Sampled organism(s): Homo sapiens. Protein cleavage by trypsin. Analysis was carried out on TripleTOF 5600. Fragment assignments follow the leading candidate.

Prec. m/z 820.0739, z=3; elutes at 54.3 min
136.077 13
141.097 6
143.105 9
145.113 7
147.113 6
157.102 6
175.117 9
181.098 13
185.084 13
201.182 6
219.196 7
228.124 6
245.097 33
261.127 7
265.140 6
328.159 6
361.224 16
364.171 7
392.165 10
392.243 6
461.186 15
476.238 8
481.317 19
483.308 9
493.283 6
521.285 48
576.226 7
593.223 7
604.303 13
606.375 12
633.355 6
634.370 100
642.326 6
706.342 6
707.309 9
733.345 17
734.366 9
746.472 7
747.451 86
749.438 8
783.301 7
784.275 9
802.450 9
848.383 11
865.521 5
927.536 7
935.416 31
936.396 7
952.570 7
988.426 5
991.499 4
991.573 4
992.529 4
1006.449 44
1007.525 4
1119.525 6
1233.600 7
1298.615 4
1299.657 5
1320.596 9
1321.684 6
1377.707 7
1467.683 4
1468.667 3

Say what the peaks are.
| m/z | ion |
|---|---|
| 634.370 | b3 |
| 747.451 | b4 |
| 521.285 | b2 |
| 1006.449 | y9 |
| 935.416 | y8 |
| 733.345 | y6 |
| 361.224 | y3 |
| 604.303 | y5 |
| 606.375 | a3 |
| 848.383 | y7 |
| 392.165 | internal-PM(+15.99)F |
| 175.117 | y1 |
| 1320.596 | y12 |
| 476.238 | y4 |
| 927.536 | b6-CH4SO |
| 392.243 | b1 |
| 1321.684 | b9-H2O |
| 1119.525 | y10 |
| 988.426 | y9-H2O |
| 1467.683 | y13 |

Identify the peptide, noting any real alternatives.
* (+304.21)-SEIIPM(+15.99)FSNLASDEQDSVR - 99%

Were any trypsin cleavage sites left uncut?
No missed sites.

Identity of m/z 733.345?
m/z 733.345 is assigned as y6, that is, the last 6 residues (EQDSVR), charge 1+.